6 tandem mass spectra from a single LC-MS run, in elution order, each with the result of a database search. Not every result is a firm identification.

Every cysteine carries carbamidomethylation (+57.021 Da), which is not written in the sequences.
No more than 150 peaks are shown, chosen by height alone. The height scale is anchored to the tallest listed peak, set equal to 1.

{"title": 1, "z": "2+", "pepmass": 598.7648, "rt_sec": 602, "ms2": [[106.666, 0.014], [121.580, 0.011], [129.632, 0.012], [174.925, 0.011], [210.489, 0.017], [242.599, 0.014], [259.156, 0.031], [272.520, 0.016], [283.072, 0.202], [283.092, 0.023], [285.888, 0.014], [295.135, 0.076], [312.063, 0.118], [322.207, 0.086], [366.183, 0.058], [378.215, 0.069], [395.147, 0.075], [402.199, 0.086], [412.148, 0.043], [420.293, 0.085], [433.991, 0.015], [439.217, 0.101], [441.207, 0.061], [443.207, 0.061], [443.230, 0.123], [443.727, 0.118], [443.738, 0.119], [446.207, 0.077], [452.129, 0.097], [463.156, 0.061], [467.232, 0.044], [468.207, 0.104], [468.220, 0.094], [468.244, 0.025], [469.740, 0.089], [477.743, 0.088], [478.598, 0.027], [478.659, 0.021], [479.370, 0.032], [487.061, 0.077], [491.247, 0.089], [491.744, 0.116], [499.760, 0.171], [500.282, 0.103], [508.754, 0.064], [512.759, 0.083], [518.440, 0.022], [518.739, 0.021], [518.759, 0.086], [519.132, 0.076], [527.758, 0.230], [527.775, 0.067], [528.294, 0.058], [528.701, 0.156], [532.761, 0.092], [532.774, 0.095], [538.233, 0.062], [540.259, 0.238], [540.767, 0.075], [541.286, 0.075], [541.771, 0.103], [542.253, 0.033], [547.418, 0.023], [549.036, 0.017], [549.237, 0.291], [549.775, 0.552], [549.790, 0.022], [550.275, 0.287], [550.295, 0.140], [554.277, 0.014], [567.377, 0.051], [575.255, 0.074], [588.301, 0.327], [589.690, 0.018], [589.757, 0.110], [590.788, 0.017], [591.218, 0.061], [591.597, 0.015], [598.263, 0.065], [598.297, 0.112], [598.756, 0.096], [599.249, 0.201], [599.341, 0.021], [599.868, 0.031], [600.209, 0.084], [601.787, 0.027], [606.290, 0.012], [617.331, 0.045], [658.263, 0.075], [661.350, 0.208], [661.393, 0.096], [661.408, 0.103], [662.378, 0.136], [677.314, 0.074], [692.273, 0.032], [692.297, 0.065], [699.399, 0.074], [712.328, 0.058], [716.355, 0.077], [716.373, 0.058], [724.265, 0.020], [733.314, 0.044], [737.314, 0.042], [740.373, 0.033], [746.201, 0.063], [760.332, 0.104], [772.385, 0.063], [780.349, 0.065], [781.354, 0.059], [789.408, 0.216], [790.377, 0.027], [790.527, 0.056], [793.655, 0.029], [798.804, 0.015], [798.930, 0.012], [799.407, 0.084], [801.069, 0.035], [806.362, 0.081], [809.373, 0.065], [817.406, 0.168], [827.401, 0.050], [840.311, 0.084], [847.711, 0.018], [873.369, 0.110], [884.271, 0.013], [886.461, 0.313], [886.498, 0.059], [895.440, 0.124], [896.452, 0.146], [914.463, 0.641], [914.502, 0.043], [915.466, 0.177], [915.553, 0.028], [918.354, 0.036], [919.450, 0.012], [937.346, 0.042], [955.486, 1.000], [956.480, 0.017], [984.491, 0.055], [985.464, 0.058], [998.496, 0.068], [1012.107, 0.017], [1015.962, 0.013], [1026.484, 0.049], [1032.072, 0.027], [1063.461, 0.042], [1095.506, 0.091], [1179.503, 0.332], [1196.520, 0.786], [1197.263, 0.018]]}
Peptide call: TT[+79.9663]PTQPSEQK
Reliability: tentative
Lower-ranked matches: T[+79.9663]TPTQPSEQK - tentative
Species: Homo sapiens
Fragment matches under the best match: 283.072 b2, 463.156 b4-18, 491.247 y4, 549.775 parent-98^2, 550.275 parent-98^2 13C, 588.301 y5, 589.757 parent-18^2, 591.218 b5-18, 716.355 y6, 799.407 y7-18, 817.406 y7, 896.452 y8-18, 914.463 y8, 915.466 y8 13C, 1196.520 parent

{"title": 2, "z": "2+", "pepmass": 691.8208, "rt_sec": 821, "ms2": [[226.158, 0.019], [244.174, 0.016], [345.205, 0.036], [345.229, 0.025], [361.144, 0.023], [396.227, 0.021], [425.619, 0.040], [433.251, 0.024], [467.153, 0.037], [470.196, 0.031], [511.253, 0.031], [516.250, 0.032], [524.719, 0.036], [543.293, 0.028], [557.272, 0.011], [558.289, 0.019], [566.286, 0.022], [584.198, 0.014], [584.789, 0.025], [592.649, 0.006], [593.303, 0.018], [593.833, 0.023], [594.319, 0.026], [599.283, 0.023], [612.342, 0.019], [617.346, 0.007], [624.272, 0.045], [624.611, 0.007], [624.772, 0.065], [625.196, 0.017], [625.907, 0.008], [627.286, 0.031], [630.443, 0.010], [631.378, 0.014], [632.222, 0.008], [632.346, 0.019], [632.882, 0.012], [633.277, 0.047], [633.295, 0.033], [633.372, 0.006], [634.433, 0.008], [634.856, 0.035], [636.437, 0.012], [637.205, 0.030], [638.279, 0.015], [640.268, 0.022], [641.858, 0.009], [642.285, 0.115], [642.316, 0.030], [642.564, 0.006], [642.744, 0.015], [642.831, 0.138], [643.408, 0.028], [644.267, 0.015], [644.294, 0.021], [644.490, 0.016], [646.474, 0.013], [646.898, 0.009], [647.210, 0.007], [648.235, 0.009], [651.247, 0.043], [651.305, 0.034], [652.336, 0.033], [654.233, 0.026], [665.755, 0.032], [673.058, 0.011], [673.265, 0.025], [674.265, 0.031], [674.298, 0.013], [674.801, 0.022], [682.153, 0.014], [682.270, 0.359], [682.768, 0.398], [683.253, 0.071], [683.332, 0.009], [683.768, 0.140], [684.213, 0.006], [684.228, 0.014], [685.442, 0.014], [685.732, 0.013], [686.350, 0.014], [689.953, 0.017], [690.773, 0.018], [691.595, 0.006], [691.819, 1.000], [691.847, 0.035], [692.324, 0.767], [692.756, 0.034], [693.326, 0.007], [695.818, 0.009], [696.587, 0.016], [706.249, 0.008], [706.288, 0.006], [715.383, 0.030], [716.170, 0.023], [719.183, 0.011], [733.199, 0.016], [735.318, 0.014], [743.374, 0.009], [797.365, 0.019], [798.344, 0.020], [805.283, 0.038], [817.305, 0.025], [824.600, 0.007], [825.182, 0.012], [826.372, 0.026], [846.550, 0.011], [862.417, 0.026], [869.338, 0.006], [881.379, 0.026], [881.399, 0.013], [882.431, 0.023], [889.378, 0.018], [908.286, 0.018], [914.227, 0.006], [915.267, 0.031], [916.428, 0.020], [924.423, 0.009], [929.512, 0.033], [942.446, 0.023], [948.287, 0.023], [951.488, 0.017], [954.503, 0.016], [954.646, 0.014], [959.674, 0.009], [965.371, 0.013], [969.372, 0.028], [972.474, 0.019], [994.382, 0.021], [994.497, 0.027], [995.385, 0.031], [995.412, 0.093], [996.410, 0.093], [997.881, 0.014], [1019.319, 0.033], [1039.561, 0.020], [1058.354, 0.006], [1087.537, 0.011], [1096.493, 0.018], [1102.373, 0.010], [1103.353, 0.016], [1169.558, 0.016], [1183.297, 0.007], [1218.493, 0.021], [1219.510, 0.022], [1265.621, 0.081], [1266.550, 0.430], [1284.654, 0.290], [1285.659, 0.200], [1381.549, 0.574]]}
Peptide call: GRDVESVQTPS[+79.9663]K
Reliability: fairly confident
Lower-ranked matches: GRDVESVQT[+79.9663]PSK - doubtful
Monoisotopic mass: 1381.6239 Da | Bond coverage: 4 of 11 | Species: Homo sapiens | Order not shown by the fragments: G1-E5, Q8-T9, P10-K12
Fragment matches under the best match: 557.272 b5, 640.268 y5, 642.831 parent-98^2, 644.294 b6, 691.819 parent^2, 692.324 parent^2 13C, 743.374 b7, 826.372 y7, 972.474 b9, 1218.493 b11-18, 1219.510 b11-17

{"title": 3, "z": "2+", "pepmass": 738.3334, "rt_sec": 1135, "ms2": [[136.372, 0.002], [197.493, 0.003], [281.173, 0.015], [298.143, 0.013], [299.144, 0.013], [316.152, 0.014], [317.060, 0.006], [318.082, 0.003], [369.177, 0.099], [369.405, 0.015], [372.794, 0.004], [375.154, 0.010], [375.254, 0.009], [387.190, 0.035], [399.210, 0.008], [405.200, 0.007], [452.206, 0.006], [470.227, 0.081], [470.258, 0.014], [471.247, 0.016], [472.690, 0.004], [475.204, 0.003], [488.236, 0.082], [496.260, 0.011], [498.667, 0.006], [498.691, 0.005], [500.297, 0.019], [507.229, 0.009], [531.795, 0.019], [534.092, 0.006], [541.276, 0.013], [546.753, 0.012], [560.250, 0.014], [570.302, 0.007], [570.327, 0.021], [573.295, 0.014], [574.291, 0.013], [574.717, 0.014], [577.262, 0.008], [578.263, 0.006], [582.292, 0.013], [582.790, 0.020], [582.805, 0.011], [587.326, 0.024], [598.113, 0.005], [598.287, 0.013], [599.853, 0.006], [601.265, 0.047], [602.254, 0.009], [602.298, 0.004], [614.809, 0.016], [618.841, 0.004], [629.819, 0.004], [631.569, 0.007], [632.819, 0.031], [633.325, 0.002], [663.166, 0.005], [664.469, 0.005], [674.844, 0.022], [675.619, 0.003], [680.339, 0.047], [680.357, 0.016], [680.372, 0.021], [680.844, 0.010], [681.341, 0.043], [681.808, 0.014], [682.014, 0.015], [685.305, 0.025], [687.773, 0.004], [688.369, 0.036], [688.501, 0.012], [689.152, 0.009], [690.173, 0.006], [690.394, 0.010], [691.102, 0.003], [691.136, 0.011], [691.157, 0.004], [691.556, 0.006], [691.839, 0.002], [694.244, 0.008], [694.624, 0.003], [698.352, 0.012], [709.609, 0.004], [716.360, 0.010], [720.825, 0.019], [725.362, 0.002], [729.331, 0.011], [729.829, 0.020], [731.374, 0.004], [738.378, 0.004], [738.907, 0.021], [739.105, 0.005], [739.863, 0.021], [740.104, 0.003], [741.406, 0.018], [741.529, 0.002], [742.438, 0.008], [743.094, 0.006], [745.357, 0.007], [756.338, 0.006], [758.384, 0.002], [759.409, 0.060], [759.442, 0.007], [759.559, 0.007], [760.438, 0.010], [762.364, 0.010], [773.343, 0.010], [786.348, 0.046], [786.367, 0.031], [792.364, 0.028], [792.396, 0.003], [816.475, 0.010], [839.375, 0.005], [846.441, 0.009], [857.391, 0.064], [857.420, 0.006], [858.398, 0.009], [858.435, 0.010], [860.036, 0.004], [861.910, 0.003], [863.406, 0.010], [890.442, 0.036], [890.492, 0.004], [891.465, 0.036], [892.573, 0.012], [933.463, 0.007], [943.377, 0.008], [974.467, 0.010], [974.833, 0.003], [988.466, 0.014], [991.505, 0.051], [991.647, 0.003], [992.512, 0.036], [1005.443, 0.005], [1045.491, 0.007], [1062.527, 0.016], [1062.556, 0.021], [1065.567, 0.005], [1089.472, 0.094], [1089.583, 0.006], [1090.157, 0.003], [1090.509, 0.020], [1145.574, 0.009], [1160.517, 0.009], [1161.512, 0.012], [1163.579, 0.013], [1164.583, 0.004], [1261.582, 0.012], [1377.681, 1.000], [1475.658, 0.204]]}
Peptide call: [+42.0106]-ATTATMATSGS[+79.9663]ARK
Reliability: leaning
Lower-ranked matches: [+42.0106]-ATTATMATS[+79.9663]GSARK - doubtful
Species: Homo sapiens
Fragment matches under the best match: 298.143 b3-18, 316.152 b3, 369.177 b4-18, 387.190 b4, 470.227 b5-18, 488.236 b5, 496.260 y10-98^2, 500.297 y5-98, 582.292 y12-98^2, 587.326 y6-98, 601.265 b6-18, 632.819 y13-98^2, 633.325 y13-98^2 13C, 681.808 y13^2, 685.305 y6, 688.369 y7-98, 729.331 parent-18^2, 729.829 parent-17^2, 759.409 y8-98, 773.343 b8-18, 786.348 y7, 839.375 y8-18, 857.391 y8, 858.398 y8 13C, 890.442 y9-98, 991.505 y10-98, 992.512 y10-98 13C, 1062.527 y11-98, 1089.472 y10, 1160.517 y11, 1161.512 y11 13C, 1163.579 y12-98, 1164.583 y12-98 13C, 1261.582 y12, 1475.658 parent

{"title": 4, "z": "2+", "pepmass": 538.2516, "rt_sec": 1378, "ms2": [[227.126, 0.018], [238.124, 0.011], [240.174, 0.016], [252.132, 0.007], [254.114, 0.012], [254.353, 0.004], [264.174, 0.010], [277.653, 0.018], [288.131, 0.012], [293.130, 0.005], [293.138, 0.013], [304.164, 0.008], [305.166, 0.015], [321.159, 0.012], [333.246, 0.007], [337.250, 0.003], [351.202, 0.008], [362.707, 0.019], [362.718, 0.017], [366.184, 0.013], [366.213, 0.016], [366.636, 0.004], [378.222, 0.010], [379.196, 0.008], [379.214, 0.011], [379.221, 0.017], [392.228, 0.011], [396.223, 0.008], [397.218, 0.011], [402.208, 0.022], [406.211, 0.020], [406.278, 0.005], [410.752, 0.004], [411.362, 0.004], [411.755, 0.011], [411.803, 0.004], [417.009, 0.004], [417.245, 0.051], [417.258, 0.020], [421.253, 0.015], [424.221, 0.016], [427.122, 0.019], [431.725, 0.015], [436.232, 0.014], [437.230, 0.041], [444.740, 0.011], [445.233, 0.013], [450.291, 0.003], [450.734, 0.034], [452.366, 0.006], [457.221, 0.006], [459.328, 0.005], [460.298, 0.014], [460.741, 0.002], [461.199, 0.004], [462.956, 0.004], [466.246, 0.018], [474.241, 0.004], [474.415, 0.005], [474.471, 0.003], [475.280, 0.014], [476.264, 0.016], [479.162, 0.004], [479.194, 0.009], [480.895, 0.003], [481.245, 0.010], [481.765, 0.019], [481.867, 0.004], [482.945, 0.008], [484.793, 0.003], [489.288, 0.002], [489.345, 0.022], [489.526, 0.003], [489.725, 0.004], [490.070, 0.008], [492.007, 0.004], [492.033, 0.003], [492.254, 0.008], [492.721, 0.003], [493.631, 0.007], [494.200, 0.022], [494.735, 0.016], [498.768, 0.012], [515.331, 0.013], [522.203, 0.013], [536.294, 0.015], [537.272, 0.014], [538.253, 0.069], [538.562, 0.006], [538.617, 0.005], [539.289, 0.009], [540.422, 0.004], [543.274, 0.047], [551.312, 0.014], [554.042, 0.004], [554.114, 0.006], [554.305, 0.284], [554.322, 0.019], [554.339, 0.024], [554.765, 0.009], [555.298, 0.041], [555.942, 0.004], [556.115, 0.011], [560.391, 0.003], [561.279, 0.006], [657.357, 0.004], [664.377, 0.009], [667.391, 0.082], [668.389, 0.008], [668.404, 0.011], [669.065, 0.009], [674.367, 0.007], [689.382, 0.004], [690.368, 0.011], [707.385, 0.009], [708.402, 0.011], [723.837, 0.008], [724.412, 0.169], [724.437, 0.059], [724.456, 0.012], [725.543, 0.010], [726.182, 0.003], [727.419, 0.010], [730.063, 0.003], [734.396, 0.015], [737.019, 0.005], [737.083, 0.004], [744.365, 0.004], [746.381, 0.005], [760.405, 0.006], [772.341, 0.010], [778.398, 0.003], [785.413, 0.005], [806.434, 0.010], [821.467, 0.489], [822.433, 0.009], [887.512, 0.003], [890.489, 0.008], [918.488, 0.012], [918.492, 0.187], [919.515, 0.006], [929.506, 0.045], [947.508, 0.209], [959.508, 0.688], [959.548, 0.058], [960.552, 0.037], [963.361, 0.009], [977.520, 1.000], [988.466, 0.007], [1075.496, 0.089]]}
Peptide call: SS[+79.9663]PGIHLER
Reliability: fairly confident
Monoisotopic mass: 1074.4859 Da | Bond coverage: 7 of 8 | Species: Homo sapiens | Order not shown by the fragments: E8-R9
Fragment matches: 254.114 b3-98, 277.653 y4^2, 304.164 y2, 362.707 y6^2, 402.208 b8-98^2, 417.245 y3, 421.253 internal GIHL, 424.221 b5-98, 494.200 a5, 494.735 y8^2, 522.203 b5, 536.294 y4-18, 538.253 parent^2, 554.305 y4, 561.279 b6-98, 667.391 y5, 668.389 y5 13C, 674.367 b7-98, 707.385 y6-17, 724.412 y6, 772.341 b7, 821.467 y7, 890.489 y8-98, 988.466 y8, 1075.496 parent

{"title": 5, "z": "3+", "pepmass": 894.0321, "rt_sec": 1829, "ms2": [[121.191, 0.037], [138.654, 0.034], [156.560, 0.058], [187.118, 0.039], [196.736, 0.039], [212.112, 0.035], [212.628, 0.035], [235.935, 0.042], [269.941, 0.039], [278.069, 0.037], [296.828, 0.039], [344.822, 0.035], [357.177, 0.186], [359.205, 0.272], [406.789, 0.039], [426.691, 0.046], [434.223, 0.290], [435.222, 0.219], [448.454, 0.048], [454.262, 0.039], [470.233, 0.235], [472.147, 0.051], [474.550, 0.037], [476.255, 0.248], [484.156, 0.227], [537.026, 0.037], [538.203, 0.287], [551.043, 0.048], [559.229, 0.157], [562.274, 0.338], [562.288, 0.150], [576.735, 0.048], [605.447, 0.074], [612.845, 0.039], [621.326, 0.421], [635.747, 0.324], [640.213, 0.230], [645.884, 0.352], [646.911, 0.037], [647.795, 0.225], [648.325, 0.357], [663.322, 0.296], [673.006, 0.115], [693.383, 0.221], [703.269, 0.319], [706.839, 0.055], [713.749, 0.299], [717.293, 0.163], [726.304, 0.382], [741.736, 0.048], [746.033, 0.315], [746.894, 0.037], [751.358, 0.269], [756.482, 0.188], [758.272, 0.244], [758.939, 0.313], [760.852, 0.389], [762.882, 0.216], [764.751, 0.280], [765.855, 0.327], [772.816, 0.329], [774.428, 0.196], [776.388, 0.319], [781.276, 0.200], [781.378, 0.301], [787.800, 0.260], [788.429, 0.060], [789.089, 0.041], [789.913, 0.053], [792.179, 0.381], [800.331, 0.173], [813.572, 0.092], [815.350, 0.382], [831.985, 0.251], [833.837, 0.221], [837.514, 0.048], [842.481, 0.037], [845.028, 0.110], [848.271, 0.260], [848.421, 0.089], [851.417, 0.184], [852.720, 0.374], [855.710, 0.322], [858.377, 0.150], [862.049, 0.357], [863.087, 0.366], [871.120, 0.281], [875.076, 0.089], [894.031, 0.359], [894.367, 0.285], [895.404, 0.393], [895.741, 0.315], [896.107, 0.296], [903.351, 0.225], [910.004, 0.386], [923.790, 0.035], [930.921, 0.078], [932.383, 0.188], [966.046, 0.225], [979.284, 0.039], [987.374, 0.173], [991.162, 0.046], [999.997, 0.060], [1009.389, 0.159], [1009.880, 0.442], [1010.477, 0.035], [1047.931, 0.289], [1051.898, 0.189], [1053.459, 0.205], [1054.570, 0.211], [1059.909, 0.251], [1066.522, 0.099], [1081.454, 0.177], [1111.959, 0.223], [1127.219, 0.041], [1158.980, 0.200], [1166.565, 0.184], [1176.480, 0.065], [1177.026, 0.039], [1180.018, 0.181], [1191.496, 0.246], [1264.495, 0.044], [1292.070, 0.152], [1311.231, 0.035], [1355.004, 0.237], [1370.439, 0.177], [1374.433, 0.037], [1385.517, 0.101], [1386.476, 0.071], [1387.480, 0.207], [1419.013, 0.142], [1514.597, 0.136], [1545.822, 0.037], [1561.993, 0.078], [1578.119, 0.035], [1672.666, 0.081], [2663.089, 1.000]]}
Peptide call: NQS[+79.9663]EEQSEASSEQLDQFTQSAEK
Reliability: doubtful
Lower-ranked matches: NQSEEQSEAS[+79.9663]SEQLDQFTQSAEK - doubtful; NQSEEQS[+79.9663]EASSEQLDQFTQSAEK - doubtful; NQSEEQSEASS[+79.9663]EQLDQFTQSAEK - doubtful
Fragment matches under the best match: 434.223 y4, 562.288 y5, 663.322 y6, 894.031 parent^3, 894.367 parent^3 13C, 1166.565 y10, 1386.476 b12

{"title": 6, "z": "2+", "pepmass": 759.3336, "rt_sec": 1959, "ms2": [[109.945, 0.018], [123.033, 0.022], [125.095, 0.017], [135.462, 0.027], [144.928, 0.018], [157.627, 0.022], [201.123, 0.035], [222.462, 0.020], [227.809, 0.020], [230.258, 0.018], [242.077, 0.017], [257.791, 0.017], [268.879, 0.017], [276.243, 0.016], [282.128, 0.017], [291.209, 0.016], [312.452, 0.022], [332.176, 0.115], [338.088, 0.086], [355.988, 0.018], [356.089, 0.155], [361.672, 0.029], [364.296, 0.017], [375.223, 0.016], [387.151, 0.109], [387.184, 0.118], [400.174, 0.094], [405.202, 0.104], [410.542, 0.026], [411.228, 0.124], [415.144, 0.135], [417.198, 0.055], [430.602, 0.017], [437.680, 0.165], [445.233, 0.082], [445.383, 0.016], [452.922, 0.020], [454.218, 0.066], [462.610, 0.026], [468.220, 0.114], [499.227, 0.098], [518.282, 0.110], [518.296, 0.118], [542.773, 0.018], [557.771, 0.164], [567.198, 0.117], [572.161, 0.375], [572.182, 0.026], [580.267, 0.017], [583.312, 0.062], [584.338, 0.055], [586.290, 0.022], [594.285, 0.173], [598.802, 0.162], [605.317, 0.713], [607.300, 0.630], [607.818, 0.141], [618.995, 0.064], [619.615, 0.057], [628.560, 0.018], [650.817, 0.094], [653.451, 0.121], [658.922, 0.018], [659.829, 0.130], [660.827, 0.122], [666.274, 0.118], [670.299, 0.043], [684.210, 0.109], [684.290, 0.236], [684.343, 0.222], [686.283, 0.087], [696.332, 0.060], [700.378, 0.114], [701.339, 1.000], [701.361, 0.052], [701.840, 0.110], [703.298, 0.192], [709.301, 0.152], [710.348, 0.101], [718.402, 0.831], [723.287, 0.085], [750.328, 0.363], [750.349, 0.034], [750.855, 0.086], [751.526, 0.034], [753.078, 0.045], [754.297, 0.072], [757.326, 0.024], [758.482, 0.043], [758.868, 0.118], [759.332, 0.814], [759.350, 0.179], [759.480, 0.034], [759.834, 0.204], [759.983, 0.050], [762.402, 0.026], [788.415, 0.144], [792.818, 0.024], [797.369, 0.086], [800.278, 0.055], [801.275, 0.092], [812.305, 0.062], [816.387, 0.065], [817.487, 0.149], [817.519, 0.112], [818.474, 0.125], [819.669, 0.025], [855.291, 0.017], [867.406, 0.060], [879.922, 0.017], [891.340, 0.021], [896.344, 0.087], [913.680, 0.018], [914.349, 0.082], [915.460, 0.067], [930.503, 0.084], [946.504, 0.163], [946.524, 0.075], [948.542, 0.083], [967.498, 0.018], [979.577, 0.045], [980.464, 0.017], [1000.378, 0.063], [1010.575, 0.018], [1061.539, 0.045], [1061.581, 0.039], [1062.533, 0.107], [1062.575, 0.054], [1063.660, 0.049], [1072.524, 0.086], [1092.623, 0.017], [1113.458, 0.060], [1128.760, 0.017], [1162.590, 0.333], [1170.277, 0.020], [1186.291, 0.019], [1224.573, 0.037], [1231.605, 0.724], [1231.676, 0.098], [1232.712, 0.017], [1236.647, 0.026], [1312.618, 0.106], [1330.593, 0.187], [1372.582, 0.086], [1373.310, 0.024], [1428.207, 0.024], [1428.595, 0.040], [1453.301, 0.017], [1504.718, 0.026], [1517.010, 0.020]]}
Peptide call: TSS[+79.9663]TDEVLSLEEK
Reliability: tentative
Lower-ranked matches: TS[+79.9663]STDEVLSLEEK - doubtful; T[+79.9663]SSTDEVLSLEEK - doubtful
Species: Homo sapiens
Fragment matches under the best match: 356.089 b3, 387.184 y3-18, 405.202 y3, 518.282 y4, 572.161 b5, 605.317 y5, 659.829 y12-98^2, 700.378 y6-18, 701.361 y6-17, 710.348 parent-98^2, 718.402 y6, 750.328 parent-18^2, 800.278 b7, 946.504 y8, 1000.378 b9, 1061.539 y9, 1113.458 b10, 1162.590 y10, 1231.605 y11-98

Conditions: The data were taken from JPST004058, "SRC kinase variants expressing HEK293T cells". Sample species: Homo sapiens. Recorded for this sample: strain: HEK293T; material: cell lysate; extract: TiO2 phosphopeptide enrichment; genotype: GFP only (control). Enzyme used for proteolysis: trypsin.